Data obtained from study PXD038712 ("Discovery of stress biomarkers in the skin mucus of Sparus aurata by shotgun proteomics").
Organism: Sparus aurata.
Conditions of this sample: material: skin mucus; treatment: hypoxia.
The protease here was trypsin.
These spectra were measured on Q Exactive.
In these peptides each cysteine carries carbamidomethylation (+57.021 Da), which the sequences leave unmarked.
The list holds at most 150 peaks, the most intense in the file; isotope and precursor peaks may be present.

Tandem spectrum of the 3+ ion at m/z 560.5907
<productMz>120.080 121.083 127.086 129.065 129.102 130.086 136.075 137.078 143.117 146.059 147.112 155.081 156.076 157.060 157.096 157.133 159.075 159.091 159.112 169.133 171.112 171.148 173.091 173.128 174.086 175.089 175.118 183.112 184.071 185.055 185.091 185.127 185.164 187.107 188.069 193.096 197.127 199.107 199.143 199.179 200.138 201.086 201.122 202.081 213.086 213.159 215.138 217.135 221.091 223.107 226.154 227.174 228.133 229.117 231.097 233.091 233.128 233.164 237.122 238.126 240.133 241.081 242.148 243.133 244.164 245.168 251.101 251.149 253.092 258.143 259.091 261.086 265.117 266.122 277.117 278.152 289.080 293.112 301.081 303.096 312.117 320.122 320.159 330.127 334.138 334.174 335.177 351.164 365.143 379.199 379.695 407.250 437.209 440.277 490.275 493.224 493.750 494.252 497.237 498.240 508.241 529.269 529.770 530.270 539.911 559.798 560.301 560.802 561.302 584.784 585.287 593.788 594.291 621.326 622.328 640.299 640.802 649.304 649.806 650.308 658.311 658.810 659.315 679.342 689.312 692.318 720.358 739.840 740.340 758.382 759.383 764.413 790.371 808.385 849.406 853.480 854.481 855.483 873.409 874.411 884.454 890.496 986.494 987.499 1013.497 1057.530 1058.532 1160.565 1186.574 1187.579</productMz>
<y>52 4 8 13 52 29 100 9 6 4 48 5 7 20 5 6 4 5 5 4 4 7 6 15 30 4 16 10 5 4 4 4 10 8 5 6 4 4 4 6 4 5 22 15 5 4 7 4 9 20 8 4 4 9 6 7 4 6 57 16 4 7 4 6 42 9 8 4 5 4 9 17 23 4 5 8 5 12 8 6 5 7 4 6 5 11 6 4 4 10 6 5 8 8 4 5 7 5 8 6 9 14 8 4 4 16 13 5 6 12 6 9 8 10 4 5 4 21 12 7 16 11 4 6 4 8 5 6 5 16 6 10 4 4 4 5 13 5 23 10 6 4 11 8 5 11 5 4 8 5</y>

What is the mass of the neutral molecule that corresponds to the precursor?
1678.750 Da, where the mass equals 3 times (m/z − 1.00728).

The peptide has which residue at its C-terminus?
Lysine, symbol K.

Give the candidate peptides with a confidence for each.
NSYEEALDHLETMK
Estimated probability: 99%

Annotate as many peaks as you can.
129.102	y1-H2O
130.086	y1-NH3
136.075	immonium Y
137.078	immonium Y iso1
147.112	y1
174.086	a2
175.089	a2 iso1
184.071	b2-H2O
185.055	b2-NH3
202.081	b2
278.152	y2
312.117	internal EEA-H2O
330.127	internal EEA
365.143	b3
379.199	y3
379.695	y6²⁺
437.209	y7²⁺
493.750	y8²⁺
494.252	y8²⁺ iso1
508.241	y4
529.269	y9²⁺
529.770	y9²⁺ iso1
530.270	y9²⁺ iso2
584.784	y10-H2O²⁺
585.287	y10-H2O²⁺ iso1
593.788	y10²⁺
594.291	y10²⁺ iso1
621.326	y5
622.328	y5 iso1
649.304	y11-H2O²⁺
649.806	y11-H2O²⁺ iso1
650.308	y11-H2O²⁺ iso2
658.311	y11²⁺
658.810	y11²⁺ iso1
659.315	y11²⁺ iso2
739.840	y12²⁺
740.340	y12²⁺ iso1
758.382	y6
759.383	y6 iso1
873.409	y7
874.411	y7 iso1
986.494	y8
987.499	y8 iso1
1057.530	y9
1058.532	y9 iso1
1186.574	y10
1187.579	y10 iso1

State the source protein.
Myosin heavy chain, fast skeletal muscle (LOC115575705, A0A671XK63), residues 1507 to 1520; it is shared, with other genes numbering 5.

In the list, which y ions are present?
y1, y2, y3, y4, y5, y6, y7, y8, y9, y10, y11 and y12.